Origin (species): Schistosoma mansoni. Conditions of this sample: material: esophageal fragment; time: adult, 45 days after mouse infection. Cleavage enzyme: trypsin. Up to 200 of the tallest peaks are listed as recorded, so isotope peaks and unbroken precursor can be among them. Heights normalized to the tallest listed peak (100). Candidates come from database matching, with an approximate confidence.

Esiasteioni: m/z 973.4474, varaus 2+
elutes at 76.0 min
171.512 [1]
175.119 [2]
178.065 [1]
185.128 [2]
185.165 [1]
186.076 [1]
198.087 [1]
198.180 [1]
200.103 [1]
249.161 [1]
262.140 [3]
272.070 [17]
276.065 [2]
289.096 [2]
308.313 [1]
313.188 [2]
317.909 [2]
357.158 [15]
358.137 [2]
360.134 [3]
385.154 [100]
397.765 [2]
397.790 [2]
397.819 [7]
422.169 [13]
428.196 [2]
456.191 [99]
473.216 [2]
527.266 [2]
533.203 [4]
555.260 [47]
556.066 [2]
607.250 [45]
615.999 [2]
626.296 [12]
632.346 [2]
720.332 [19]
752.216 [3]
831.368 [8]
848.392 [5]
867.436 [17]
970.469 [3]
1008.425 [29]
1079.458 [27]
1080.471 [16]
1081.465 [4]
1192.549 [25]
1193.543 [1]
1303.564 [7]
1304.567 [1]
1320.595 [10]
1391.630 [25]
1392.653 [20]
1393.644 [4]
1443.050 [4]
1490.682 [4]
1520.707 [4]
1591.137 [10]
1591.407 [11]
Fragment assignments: none made
Proposed sequence: no reliable match
Precursor neutral mass: 1944.880 Da